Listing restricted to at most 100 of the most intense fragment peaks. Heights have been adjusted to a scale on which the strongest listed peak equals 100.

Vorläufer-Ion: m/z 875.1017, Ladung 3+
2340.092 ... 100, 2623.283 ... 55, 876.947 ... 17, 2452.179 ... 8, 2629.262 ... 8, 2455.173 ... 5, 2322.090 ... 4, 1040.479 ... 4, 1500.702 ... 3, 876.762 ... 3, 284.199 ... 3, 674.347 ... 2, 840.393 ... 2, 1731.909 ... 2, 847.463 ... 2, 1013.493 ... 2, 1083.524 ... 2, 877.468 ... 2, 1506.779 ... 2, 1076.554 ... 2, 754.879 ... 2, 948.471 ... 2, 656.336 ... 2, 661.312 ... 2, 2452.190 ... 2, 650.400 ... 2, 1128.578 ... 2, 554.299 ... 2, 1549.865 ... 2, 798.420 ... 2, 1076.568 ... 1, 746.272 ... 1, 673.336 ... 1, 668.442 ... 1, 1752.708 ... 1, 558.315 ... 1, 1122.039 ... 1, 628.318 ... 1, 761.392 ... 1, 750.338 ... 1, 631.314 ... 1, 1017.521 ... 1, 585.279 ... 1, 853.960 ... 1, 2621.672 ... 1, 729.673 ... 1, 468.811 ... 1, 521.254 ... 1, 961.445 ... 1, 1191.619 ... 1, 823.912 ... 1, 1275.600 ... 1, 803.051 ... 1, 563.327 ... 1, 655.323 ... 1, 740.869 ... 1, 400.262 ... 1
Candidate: GLLPGC(cam)MYHVQLK(hib)AEGNDHIER
Confidence: 0.30
Precursor neutral mass: 2622.283 Da
Fragment assignments:
| m/z | ion |
|---|---|
| 2340.092 | y19 |
| 2623.283 | parent |
| 2322.090 | y19-H2O |
| 1040.479 | y9 |
| 284.199 | b3 |
| 840.393 | y7 |
| 1731.909 | y14 |
| 1013.493 | y16++ |
| 554.299 | y4 |
| 746.272 | internal PGC(cam)MYH |
| 1122.039 | y18++ |

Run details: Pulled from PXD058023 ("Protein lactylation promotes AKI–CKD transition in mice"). Taxon: Mus musculus. Experimental condition: material: kidney. Proteolysis was carried out with trypsin. The spectra were recorded on timsTOF Pro. Peaks come from MaxQuant's processed lists, in which most multiply charged fragments are given as 1+.